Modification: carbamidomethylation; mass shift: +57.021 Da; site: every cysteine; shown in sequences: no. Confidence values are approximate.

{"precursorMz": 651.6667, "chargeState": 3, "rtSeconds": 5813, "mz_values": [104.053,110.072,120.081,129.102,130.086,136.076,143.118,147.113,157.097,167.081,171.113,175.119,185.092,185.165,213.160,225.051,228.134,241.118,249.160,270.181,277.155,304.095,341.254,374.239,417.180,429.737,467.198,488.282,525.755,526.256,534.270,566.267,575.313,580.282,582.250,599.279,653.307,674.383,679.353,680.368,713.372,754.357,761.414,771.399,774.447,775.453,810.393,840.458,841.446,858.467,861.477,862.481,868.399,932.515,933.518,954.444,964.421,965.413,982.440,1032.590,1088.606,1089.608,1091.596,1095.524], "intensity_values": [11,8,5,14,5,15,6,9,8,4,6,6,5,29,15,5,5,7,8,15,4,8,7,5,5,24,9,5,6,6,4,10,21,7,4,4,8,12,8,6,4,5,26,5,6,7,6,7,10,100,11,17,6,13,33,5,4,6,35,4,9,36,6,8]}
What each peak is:
y1	147.113
y3	374.239
y4	488.282
y5	575.313
y6	674.383
y7	761.414
y8	858.467
y8++	429.737
b3	304.095
b4	417.180
b6	653.307
b7	754.357
b8	868.399
b9	982.440
b10	1095.524
y1-H2O	129.102
y1-NH3	130.086
y8-H2O	840.458
y8-NH3	841.446
b9-H2O	964.421
b9-NH3	965.413
a9	954.444
internal PS-CO	157.097
internal PS-H2O	167.081
internal PS	185.092
internal IV-CO	185.165
internal IV	213.160
internal NL	228.134
internal HTNN	467.198
internal PSVSNN	599.279
Imm-M	104.053
Imm-H	110.072
Assignment: GDMIVHTNNLPSVSNNLK
Estimated probability: 99%
Close rivals: none
Mods: none
Formula: C82H137N25O28S
Matched intensity: 59%
Cleavages seen: 13 of 17
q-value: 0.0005

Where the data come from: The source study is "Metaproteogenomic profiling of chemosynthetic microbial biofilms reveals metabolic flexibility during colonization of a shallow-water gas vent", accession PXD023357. The sample: organism: microbial mat metagenome (Epsilon- and Gammaproteobacteria); material: filamentous microbial biofilm; setting: shallow-water marine gas vent, about 3 m depth; extract: total protein, Laemmli buffer and urea, in-gel trypsin digest; method: label-free nanoLC-MS/MS, C18, Q Exactive HF, data-dependent acquisition. Proteins were cut into peptides with trypsin.